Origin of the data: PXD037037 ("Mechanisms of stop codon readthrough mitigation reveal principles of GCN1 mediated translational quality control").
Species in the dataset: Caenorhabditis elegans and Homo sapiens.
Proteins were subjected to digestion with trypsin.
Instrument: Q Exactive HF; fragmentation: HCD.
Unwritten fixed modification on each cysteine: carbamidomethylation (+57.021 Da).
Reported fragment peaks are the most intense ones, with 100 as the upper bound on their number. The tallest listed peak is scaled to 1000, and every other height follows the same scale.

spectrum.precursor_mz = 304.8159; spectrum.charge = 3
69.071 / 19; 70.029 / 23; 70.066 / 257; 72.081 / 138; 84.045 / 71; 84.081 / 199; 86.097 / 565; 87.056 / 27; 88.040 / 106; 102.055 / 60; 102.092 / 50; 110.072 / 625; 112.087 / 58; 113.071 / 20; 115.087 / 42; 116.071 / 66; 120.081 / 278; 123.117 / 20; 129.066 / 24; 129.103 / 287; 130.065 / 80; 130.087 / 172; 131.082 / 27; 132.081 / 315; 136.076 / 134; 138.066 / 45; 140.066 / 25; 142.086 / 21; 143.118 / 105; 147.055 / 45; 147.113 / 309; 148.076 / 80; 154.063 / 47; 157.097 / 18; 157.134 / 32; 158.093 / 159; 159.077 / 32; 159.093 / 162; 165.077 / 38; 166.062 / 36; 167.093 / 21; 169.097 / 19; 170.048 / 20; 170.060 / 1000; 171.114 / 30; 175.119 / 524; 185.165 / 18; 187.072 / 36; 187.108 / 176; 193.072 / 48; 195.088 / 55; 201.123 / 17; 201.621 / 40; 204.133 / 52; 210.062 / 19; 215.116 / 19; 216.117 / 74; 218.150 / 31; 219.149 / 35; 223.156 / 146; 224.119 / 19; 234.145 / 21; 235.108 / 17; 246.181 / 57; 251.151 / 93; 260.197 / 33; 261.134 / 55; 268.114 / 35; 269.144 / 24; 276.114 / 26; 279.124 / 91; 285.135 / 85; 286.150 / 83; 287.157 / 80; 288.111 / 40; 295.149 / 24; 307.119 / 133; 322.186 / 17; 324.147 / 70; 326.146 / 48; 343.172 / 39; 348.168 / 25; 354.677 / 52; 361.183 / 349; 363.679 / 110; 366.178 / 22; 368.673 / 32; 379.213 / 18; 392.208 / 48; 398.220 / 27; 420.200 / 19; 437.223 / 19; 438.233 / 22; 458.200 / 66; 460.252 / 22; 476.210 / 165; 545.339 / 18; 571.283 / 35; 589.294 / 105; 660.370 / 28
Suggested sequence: WHLDGER - 0.99
Modified residues: none; Error: +1.0 ppm; Share of listed intensity explained: 36%; Backbone bonds with an ion: 5 of 6; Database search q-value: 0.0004; Protein: 26S proteasome non-ATPase regulatory subunit 8 (rpn-12, Q23449); Neutral mass: 911.426 Da
Interpreted peaks:
  84.045 imm. E-H2O
  86.097 imm. L/I
  88.040 imm. D
  102.055 imm. E
  110.072 imm. H
  112.087 imm. R-NH3
  158.093 y1-NH3
  159.093 imm. W
  175.119 y1
  286.150 y2-H2O
  295.149 y5++
  324.147 b2
  343.172 y3-H2O
  354.677 y6-H2O++
  361.183 y3
  363.679 y6++
  366.178 int. HLD
  458.200 y4-H2O
  476.210 y4
  571.283 y5-H2O
  589.294 y5